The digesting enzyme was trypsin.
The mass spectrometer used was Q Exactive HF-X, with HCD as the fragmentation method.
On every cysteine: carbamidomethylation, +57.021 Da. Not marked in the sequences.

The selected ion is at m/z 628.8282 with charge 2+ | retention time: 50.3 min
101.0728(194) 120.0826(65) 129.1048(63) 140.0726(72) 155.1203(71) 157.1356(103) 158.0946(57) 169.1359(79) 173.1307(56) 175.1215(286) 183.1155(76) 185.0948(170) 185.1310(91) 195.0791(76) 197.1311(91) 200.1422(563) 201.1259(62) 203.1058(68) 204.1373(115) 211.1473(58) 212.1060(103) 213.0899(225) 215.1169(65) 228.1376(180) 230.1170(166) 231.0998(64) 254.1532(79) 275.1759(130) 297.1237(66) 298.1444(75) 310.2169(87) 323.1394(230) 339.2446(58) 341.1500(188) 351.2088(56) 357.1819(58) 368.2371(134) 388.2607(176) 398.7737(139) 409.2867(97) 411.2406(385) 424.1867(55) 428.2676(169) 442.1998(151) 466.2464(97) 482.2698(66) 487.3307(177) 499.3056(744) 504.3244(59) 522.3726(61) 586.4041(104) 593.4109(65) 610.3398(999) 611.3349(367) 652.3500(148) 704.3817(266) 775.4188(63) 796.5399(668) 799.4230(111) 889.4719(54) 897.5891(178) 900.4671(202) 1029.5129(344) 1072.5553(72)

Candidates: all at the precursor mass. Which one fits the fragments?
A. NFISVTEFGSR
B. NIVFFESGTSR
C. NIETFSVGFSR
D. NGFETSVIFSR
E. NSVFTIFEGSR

Answer: C, NIETFSVGFSR.

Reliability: 99%
Annotation:
175.1215,y(1) +R
466.2464,y(4) +GFS
652.3500,y(6) +SV
799.4230,y(7) +F
900.4671,y(8) +T
1029.5129,y(9) +E
228.1376,b(2) +NI
357.1819,b(3) +E
158.0946,y(1)-NH3
200.1422,a(2)
120.0826,F immonium
Another precursor seems to contribute: ETQTPLVVLAGK [z=2] - y(2) 204.1373, b(2) 231.0998, y(3) 275.1759, y(4) 388.2607, y(5) 487.3307, y(6) 586.4041, y(8) 796.5399, y(9) 897.5891